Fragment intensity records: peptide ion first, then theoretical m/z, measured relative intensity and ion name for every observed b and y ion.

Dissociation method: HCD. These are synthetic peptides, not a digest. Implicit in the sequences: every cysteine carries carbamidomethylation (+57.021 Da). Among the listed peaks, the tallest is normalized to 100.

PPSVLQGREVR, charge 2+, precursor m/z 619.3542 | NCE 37
175.119/43 "y1",195.113/7 "b2",274.187/66 "y2",282.145/10 "b3",381.213/11 "b4",403.230/6 "y3",429.251/3 "y7^2",478.785/4 "y8^2",482.764/2 "b9^2",494.297/5 "b5",
522.301/8 "y9^2",532.298/2 "b10^2",559.331/1 "y4",570.828/100 "y10^2",616.353/6 "y5",622.356/4 "b6",744.411/6 "y6",835.478/4 "b8",857.495/8 "y7",956.564/2 "y8",
964.521/25 "b9",1043.596/9 "y9",1063.589/8 "b10",1140.648/14 "y10"

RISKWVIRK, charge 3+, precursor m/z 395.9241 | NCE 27
147.113/3 "y1",243.163/4 "b4^2",258.187/7 "y4^2",270.192/9 "b2",303.214/6 "y2",336.203/43 "b5^2",351.227/37 "y5^2",357.224/21 "b3",385.737/17 "b6^2",415.274/1 "y6^2",
416.298/67 "y3",442.279/1 "b7^2",458.790/1 "y7^2",485.319/91 "b4",515.366/100 "y4",520.330/6 "b8^2",671.399/6 "b5",701.446/28 "y5"

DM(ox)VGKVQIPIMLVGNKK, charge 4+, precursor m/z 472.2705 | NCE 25
147.113/12 "y1",223.640/2 "y4^2",263.070/28 "b2",273.174/6 "y5^2",275.208/2 "y2",329.716/9 "y6^2",333.872/6 "y9^3",362.138/5 "b3",387.694/4 "b7^2",395.236/2 "y7^2",
446.272/40 "y4",447.276/9 "y12^3",489.974/2 "y13^3",492.763/17 "b9^2",500.305/47 "y9^2",508.981/47 "y14^3",542.004/100 "y15^3",545.341/27 "y5",549.305/18 "b10^2",556.847/11 "y10^2",
591.016/5 "y16^3",614.825/14 "b11^2",620.876/3 "y11^2",658.425/13 "y6",671.367/3 "b12^2",774.381/5 "b7",789.465/4 "y7",887.466/3 "b8"

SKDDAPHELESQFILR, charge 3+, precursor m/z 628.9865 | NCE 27
175.119/7 "y1",216.134/29 "b2",288.203/7 "y2",331.161/8 "b3",376.172/23 "b7^2",401.287/7 "y3",440.693/43 "b8^2",446.188/8 "b4",497.235/19 "b9^2",517.225/7 "b5",
548.355/16 "y4",561.757/21 "b10^2",605.273/6 "b11^2",614.278/6 "b6",636.341/14 "y10^2",669.302/6 "b12^2",676.414/7 "y5",684.867/33 "y11^2",720.386/16 "y12^2",742.836/5 "b13^2",
751.337/6 "b7",763.446/26 "y6",777.899/16 "y13^2",799.378/2 "b14^2",835.413/100 "y14^2",880.380/3 "b8",892.489/22 "y7",899.460/1 "y15^2",1005.573/20 "y8",1122.506/2 "b10",
1134.615/11 "y9",1271.674/2 "y10"

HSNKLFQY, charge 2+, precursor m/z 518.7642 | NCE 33
182.081/78 "y1",225.098/100 "b2",290.664/15 "b5^2",310.140/46 "y2",339.141/37 "b3",364.198/38 "b6^2",428.227/43 "b7^2",457.208/12 "y3",467.236/58 "b4",580.320/52 "b5",
698.387/15 "y5",727.389/69 "b6",812.430/18 "y6",855.447/17 "b7",899.462/51 "y7"